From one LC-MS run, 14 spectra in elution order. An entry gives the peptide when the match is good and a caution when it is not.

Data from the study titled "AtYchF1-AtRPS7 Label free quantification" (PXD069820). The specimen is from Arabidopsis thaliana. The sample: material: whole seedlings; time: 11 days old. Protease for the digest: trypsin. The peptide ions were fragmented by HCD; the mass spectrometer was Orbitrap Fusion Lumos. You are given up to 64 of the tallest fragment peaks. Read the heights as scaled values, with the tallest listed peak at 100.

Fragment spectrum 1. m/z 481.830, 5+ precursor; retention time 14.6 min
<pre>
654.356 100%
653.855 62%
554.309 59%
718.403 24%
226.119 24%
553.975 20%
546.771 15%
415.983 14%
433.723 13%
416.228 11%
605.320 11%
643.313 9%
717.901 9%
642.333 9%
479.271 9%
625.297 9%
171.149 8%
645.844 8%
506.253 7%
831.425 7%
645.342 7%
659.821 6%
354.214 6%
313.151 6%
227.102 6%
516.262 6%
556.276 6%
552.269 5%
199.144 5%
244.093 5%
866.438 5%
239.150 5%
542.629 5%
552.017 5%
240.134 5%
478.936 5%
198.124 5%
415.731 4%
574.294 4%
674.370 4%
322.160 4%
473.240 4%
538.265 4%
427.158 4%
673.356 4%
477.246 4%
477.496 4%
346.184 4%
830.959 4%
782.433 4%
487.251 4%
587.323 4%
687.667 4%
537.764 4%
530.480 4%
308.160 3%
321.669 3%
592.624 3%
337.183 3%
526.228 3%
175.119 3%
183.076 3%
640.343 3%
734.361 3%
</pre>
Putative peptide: no peptide assigned

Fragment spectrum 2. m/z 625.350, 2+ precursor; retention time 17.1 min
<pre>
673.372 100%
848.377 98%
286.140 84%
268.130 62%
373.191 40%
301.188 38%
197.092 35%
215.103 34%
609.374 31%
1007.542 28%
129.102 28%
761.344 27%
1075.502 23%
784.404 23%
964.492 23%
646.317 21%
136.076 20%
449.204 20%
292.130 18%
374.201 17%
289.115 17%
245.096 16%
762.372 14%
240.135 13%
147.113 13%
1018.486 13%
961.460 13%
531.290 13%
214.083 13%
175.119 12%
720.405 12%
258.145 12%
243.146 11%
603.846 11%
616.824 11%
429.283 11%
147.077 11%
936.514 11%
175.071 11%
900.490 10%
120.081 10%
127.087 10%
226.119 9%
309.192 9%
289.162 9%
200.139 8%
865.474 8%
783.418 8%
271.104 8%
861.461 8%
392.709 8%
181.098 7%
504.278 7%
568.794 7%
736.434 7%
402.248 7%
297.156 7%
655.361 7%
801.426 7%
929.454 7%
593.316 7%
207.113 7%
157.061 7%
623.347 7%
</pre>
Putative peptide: VASKYAVELNR
Estimated confidence: 0.70
Next best: another sequence or form, probability 0.30
Peak identities: y1 at 175.119 | y2 at 289.162 | y3 at 402.248 | y4 at 531.290 | b3 at 258.145 | b3-H2O at 240.135 | imm Y at 136.076

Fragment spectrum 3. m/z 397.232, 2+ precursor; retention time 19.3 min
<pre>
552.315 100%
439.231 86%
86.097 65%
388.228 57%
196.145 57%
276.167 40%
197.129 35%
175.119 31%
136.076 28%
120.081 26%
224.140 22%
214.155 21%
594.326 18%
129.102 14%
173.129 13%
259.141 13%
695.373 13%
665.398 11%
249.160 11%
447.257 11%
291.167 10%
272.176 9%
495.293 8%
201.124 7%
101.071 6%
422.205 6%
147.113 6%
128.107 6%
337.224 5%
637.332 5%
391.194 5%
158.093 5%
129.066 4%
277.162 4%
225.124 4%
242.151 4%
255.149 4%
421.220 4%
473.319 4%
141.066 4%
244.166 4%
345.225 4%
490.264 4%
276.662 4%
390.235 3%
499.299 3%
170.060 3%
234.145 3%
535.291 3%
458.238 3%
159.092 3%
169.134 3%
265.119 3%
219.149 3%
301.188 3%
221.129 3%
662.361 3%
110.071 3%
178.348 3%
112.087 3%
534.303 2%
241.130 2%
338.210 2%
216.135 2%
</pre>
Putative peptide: not identified
Some peaks fit a peptide that may have been co-isolated: VTFGVGSK (2+), giving y1 at 147.113 | b2 at 201.124 | y2 at 234.145 | y3 at 291.167 | y4 at 390.235 | y5 at 447.257 | y6 at 594.326 | y7 at 695.373

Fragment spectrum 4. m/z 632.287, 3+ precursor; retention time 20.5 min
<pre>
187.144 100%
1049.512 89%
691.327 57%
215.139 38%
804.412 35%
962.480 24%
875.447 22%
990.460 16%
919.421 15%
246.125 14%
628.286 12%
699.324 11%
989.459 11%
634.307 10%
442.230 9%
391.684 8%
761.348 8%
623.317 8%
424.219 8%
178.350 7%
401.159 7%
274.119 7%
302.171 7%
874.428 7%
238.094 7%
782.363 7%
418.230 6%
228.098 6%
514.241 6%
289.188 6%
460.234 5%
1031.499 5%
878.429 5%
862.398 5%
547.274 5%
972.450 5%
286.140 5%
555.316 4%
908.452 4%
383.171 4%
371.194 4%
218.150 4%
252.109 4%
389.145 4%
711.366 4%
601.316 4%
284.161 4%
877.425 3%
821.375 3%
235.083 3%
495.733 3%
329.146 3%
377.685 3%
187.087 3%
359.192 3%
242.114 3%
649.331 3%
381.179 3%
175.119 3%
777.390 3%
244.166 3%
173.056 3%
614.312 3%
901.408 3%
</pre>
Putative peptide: unassigned
Some peaks fit a peptide that may have been co-isolated: TLSSALGSEEAAK (2+), giving b2 at 215.139 | y2 at 218.150 | y3 at 289.188 | b3 at 302.171 | y4 at 418.230 | y5 at 547.274 | y6 at 634.307 | y7 at 691.327 | y8 at 804.412 | y9 at 875.447 | y10 at 962.480 | y11 at 1049.512

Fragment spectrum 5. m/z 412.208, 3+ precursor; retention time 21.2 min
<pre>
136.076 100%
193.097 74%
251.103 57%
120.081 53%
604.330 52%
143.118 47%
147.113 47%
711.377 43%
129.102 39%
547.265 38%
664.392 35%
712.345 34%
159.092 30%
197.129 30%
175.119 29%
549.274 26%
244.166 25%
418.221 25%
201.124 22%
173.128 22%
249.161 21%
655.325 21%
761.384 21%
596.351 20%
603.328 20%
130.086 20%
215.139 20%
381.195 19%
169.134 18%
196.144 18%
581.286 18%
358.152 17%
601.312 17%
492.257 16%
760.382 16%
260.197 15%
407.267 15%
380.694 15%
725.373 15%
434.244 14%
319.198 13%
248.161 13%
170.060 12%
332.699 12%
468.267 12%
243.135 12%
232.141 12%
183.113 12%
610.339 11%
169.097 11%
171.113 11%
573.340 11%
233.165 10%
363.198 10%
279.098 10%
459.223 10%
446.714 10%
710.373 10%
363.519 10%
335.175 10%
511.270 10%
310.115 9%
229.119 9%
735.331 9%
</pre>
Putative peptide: unidentified

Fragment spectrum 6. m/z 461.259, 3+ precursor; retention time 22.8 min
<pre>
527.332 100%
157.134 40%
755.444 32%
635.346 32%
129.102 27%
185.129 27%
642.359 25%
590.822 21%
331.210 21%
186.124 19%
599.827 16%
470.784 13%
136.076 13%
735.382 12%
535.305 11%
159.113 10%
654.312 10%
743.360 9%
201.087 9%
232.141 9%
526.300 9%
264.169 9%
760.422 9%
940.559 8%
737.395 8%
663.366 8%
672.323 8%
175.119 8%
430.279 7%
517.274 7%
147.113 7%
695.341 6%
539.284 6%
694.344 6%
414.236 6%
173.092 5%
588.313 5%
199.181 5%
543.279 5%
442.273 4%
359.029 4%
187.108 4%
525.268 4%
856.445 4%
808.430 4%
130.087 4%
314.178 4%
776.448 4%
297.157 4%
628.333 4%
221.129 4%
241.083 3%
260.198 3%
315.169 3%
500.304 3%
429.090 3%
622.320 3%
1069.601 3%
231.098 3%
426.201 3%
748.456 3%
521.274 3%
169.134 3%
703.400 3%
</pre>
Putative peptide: none found
Some peaks fit a peptide that may have been co-isolated: LAEEGKLDPVVGR (3+), giving y1 at 175.119 | b2 at 185.129 | y2 at 232.141 | y3 at 331.210 | y4 at 430.279 | y5 at 527.332 | b6 at 628.333 | y6 at 642.359 | y7 at 755.444 | b8 at 856.445 | y9 at 940.559 | y10 at 1069.601

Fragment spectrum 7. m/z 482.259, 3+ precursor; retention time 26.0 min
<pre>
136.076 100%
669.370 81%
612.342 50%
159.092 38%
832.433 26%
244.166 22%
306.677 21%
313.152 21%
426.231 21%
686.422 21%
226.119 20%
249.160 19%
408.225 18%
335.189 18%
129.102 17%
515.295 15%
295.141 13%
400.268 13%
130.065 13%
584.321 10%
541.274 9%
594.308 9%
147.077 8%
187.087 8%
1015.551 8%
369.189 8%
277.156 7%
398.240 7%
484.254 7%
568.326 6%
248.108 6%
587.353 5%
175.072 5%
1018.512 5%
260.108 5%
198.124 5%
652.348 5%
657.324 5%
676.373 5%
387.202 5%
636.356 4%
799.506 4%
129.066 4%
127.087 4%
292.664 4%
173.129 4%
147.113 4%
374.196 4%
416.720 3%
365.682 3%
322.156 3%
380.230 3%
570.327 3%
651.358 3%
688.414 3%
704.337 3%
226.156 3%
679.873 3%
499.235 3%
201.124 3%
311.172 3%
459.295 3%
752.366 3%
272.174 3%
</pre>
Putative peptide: GAKVAWSEVC[+57.0215]LPK
Estimated confidence: 0.45
Next best: another sequence or form, probability 0.55
Peak identities: y1 at 147.113 | y2 at 244.166 | y7 at 832.433 | y7²⁺ at 416.720 | y8 at 1018.512 | b2 at 129.066 | y1-H2O at 129.102 | y2-H2O at 226.156 | imm W at 159.092
Probably mixed in: YLVQQLAK (2+), giving b2 at 277.156 | y4 at 459.295 | y5 at 587.353 | y6 at 686.422 | y7 at 799.506

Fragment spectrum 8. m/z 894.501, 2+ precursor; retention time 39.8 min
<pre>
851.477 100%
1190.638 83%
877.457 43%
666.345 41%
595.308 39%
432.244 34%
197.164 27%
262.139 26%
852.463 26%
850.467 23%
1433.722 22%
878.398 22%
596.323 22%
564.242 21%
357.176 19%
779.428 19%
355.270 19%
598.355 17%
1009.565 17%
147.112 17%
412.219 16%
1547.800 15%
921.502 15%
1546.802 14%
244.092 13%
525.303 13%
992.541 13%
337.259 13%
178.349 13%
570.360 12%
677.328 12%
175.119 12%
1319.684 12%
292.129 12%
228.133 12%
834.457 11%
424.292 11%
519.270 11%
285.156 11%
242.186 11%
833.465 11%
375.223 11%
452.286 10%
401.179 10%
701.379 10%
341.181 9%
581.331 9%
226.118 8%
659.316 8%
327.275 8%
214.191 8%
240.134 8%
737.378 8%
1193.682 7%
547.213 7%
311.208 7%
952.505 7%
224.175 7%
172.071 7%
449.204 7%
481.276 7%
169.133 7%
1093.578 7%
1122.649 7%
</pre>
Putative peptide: not identified

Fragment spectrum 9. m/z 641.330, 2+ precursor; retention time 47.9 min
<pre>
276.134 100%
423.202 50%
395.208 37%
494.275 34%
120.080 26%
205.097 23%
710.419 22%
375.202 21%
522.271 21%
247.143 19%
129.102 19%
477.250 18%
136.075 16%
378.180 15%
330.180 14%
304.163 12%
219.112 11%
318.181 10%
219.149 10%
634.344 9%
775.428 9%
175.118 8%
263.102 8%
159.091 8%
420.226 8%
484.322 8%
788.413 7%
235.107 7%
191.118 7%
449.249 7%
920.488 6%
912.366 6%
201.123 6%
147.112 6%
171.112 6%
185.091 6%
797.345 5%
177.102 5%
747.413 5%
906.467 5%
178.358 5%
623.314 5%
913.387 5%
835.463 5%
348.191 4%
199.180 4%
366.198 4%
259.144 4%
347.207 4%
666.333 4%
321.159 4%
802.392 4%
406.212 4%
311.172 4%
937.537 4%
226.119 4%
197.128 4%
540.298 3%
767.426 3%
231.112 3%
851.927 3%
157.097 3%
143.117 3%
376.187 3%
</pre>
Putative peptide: IGLSLM[+15.9949]EFAER
Estimated confidence: 0.65
Next best: another sequence or form, probability 0.35
Peak identities: y1 at 175.118 | y2 at 304.163 | y3 at 375.202 | y4 at 522.271 | b2 at 171.112 | b5 at 484.322 | a2 at 143.117 | imm F at 120.080

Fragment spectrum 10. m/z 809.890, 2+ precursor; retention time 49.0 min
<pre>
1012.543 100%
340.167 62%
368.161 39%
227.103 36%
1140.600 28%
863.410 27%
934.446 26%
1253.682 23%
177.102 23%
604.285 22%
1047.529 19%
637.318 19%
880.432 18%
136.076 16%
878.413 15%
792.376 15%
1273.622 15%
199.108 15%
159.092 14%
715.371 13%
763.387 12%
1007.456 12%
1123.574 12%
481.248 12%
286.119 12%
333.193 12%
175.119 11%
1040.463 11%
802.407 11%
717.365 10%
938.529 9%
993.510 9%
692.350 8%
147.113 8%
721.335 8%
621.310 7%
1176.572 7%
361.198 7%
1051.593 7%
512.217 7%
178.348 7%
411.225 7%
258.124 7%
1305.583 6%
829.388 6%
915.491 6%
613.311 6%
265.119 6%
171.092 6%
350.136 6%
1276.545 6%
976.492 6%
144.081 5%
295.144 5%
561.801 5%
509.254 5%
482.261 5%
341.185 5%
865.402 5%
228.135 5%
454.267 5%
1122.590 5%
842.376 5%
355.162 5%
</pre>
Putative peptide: EIAELEAENTASWR
Estimated confidence: 0.55
Next best: another sequence or form, probability 0.45
Peak identities: y1 at 175.119 | y2 at 361.198 | y7 at 863.410 | y8 at 934.446 | y10 at 1176.572 | y11 at 1305.583 | imm W at 159.092

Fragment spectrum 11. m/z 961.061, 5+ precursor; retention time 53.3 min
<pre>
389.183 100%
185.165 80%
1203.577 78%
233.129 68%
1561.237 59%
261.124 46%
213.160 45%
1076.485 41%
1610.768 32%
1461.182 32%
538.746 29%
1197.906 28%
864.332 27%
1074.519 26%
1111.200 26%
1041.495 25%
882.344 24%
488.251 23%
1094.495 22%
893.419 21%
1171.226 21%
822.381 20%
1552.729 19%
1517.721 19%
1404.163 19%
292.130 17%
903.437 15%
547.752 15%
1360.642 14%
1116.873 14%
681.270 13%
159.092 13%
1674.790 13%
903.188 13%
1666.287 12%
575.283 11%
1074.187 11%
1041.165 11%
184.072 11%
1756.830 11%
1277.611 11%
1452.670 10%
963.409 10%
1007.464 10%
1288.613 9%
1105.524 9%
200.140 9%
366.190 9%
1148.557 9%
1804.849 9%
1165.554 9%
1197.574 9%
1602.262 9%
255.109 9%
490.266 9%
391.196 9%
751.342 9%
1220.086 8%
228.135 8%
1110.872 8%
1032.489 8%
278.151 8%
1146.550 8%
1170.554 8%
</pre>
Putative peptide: not identified

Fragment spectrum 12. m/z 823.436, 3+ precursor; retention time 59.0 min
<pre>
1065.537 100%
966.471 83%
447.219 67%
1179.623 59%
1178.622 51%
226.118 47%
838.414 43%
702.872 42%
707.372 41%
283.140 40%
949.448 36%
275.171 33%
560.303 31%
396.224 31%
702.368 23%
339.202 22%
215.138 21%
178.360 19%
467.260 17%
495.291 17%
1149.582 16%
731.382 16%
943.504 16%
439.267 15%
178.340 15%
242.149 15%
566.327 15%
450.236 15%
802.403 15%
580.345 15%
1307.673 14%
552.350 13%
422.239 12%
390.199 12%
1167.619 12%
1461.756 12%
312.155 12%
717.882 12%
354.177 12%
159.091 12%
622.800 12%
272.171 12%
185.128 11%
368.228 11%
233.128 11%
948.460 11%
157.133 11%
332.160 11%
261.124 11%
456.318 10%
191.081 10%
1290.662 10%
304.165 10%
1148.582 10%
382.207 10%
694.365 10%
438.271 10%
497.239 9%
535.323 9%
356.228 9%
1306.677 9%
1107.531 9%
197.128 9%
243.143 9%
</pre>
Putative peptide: unassigned
Some peaks fit a peptide that may have been co-isolated: LAGPQLVQMFIGDGAK (2+), giving b2 at 185.128 | b3 at 242.149 | y3 at 275.171 | b4 at 339.202 | y4 at 390.199 | y5 at 447.219 | b5 at 467.260 | y6 at 560.303 | b6 at 580.345 | y7 at 707.372 | y8 at 838.414 | y9 at 966.471 | y10 at 1065.537 | y11 at 1178.622 | y12 at 1306.677

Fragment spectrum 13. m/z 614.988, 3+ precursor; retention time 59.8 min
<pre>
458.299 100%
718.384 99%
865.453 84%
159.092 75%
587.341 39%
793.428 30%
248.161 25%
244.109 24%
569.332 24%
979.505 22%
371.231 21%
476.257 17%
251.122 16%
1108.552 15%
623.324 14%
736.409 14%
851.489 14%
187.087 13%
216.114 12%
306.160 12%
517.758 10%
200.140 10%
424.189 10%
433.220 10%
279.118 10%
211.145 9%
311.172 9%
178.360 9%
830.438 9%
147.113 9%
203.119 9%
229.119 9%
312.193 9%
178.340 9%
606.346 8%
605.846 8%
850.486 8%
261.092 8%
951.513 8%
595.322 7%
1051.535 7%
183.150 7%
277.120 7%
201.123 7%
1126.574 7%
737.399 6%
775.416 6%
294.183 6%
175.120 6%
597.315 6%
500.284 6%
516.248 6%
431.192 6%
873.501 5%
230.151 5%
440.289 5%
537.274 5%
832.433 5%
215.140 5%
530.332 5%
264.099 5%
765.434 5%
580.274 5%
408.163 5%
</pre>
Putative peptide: unassigned
Some peaks fit a peptide that may have been co-isolated: AKEFFLGWFMEPLTK (3+), giving y1 at 147.113 | b2 at 200.140 | y2 at 248.161 | y4 at 458.299 | y5 at 587.341 | y6 at 718.384 | b7 at 793.428 | y7 at 865.453 | b8 at 979.505 | y8 at 1051.535 | y9 at 1108.552 | b9 at 1126.574

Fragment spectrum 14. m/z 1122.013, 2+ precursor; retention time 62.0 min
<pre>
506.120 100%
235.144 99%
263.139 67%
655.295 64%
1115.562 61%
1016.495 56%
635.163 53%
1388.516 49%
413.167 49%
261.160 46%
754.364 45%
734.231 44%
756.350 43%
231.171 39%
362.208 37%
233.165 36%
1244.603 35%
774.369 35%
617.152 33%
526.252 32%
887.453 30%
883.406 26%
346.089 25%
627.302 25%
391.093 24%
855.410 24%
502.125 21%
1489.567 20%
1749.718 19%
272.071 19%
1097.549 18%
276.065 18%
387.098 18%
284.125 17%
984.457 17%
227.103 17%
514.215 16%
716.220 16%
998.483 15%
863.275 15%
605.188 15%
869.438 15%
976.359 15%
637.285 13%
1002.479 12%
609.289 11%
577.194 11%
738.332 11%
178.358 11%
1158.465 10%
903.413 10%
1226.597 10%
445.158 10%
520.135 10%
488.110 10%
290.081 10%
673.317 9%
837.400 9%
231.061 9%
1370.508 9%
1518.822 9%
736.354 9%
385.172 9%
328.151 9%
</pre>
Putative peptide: no confident match